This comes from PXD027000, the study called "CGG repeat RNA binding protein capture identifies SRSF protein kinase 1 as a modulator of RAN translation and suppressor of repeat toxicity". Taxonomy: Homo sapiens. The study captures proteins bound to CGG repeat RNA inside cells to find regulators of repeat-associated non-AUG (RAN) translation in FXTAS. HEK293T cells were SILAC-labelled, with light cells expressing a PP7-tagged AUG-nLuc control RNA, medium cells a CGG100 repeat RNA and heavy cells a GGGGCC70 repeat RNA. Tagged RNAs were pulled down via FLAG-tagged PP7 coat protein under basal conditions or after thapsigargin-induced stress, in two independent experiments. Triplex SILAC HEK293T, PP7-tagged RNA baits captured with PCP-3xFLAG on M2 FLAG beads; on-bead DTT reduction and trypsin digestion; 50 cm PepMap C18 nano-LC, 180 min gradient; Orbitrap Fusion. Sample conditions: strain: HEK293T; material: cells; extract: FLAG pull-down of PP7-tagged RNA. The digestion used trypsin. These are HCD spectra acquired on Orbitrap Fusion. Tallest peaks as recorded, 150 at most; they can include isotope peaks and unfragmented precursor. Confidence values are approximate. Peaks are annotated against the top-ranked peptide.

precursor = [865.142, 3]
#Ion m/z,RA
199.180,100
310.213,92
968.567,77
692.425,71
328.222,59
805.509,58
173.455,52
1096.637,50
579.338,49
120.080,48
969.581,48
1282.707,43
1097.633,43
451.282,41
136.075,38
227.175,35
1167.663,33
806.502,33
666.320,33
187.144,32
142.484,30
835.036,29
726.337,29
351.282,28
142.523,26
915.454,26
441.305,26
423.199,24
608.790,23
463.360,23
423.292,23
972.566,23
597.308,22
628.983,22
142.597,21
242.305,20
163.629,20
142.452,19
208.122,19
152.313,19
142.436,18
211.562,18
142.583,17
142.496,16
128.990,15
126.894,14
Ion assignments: y(4) at 451.282; y(5) at 579.338; y(6) at 692.425; y(7) at 805.509; y(8) at 968.567; y(9) at 1096.637; y(10) at 1167.663; b(2) at 227.175; b(3) at 328.222; b(4) at 441.305; b(3)-H2O at 310.213; b(4)-H2O at 423.292; a(2) at 199.180; imm. Y at 136.075; y(9) 13C at 1097.633
Best hit: IITITGTQDQIQNAQYLLQNSVK(+4.03)
Confidence: good
Modified residues: a SILAC label on K23 | Formula: C113H185[2H]4N31O38 | From protein: Heterogeneous nuclear ribonucleoprotein K (HNRNPK, P61978) | Order not fixed by the main ion series: T5-N13, N20-K23